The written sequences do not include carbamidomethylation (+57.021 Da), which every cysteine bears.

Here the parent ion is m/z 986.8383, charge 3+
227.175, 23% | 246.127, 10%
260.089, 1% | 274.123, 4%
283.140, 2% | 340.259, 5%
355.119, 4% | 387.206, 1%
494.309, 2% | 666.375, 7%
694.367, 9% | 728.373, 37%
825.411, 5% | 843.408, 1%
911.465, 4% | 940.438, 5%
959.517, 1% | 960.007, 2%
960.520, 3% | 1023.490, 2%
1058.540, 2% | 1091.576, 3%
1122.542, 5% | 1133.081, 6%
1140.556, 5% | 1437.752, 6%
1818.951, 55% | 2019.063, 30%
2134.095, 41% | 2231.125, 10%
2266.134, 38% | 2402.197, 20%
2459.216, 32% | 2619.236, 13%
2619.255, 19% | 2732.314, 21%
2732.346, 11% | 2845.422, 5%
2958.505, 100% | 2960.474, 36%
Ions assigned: 227.175 = b2, 246.127 = int(LC-28), 274.123 = int(LC), 283.140 = int(PGQ), 340.259 = b3, 355.119 = int(CGH), 387.206 = int(LLC), 666.375 = a6, 694.367 = b6, 728.373 = y6, 825.411 = b7, 843.408 = y7, 940.438 = b8, 959.517 = y17^2, 1122.542 = b10-18, 1133.081 = y20^2, 1140.556 = b10, 1437.752 = y12, 1818.951 = y16, 2019.063 = y18, 2134.095 = y19, 2231.125 = b20, 2402.197 = y21, 2459.216 = y22, 2619.236 = y23, 2732.314 = y24, 2845.422 = y25, 2958.505 = precursor
What it could be:
1. ILLCGHMDTVPGQVPVRIEDGYLYGR (99%)
Calculated monoisotopic mass: 2957.4892 Da
Precursor mass error: +1.3 ppm
Share of listed intensity explained: 79%
Cleavages seen: 13 of 25
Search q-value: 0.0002
Precursor neutral mass: 2957.493 Da

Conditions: Biological source: Nitrososphaera viennensis EN76. Conditions of this sample: strain: EN76; material: cells; treatment: copper limitation (TETA chelator); time: 13 days; extract: TRIzol protein extract. The digestion used trypsin. The instrument was Q Exactive Plus. These are deconvoluted peaks, so an ion of higher charge, the precursor included, can appear at its 1+ m/z.